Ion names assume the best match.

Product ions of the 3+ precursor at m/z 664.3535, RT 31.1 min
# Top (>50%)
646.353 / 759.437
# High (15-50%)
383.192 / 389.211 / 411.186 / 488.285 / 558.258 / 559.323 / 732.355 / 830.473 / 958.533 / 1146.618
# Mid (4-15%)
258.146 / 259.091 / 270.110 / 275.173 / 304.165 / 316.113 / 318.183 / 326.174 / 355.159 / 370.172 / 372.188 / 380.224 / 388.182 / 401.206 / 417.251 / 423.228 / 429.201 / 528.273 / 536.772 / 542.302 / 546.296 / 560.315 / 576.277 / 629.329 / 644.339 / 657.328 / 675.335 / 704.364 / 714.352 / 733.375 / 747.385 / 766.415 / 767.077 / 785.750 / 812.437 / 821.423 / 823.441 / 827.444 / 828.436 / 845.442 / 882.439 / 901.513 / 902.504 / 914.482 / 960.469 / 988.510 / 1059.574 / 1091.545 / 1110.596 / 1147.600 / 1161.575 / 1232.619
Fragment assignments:
| m/z | ion |
|---|---|
| 275.173 | y2 +QK |
| 389.211 | y3 +N |
| 488.285 | y4 +V |
| 559.323 | y5 +A |
| 646.353 | y6 +S |
| 759.437 | y7 +L |
| 380.224 | y7++ |
| 830.473 | y8 +A |
| 901.513 | y9 +A |
| 958.533 | y10 +G |
| 1059.574 | y11 +T |
| 1146.618 | y12 +S |
| 259.091 | b2 +EE |
| 316.113 | b3 +G |
| 429.201 | b4 +I |
| 576.277 | b5 +F |
| 675.335 | b6 +V |
| 732.355 | b7 +G |
| 845.442 | b8 +I |
| 1161.575 | b12 |
| 1232.619 | b13 +A |
| 258.146 | y2-NH3 |
| 372.188 | y3-NH3 |
| 542.302 | y5-NH3 |
| 629.329 | y6-NH3 |
| 411.186 | b4-H2O |
| 558.258 | b5-H2O |
| 657.328 | b6-H2O |
| 714.352 | b7-H2O |
| 827.444 | b8-H2O |
| 401.206 | a4 |
| 704.364 | a7 |
| 304.165 | int. FVG |
| 318.183 | int. GIF |
| 417.251 | int. GIFV |
Top hit: EEGIFVGISTGAALSAVNQK
Conf.: near certain, 99%
Could also be: none
Modified residues: none | Chemical formula: C87H143N23O30 | Calculated mass: 1990.0371 Da | Precursor error: +0.8 ppm | Matched intensity: 73% | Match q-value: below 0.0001 | Organism: Myxococcus xanthus | Order not shown by the fragments: Q19-K20

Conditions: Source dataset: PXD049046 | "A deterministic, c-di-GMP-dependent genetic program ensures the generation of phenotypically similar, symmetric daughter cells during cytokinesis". Organism of origin: Myxococcus xanthus. Experimental condition: material: cells; treatment: biotin 100 µM and cephalexin 35 µg/ml; time: 4 h; medium: 1% CTT liquid medium; extract: streptavidin enrichment of biotinylated proteins, on-bead tryptic digest. The peptides result from digestion with trypsin. MS2 spectra: HCD, acquired on Orbitrap Exploris 480.